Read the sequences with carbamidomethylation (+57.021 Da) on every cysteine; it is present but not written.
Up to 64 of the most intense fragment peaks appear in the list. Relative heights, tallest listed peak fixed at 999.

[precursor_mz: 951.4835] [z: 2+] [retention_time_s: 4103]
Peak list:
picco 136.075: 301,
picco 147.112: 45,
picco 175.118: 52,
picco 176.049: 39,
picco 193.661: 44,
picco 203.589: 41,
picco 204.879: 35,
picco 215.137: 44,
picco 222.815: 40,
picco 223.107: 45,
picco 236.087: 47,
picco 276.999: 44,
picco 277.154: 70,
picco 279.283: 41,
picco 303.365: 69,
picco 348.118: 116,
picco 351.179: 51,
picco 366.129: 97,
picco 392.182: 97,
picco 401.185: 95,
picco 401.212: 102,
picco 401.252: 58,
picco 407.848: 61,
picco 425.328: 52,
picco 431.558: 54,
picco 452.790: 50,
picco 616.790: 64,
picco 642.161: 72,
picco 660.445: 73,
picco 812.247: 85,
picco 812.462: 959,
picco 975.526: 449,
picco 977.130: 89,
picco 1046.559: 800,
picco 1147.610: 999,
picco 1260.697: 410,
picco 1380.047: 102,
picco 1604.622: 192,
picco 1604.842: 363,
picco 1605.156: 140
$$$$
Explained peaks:
ion	m/z
y1	175.118
y7	812.462
y8	975.526
y9	1046.559
y10	1147.610
y11	1260.697
b2	277.154
b3	392.182
LT internal	215.137
YDS-18 internal	348.118
YDS internal	366.129
immonium Y	136.075
Leading candidate: LYDSYLTAYPANELIR
Confidence: 99%
Competing matches: none
PTMs: none
Chemical formula: C88H132N20O27
Monoisotopic mass: 1900.9571 Da
Mass error: -2.4 ppm
Intensity explained: 67%

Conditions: Source species: Schistosoma mansoni. The sample: material: esophageal fragment of adult worm; time: adult, 45 days after mouse infection. The digesting enzyme was trypsin. Data acquired on Q Exactive HF.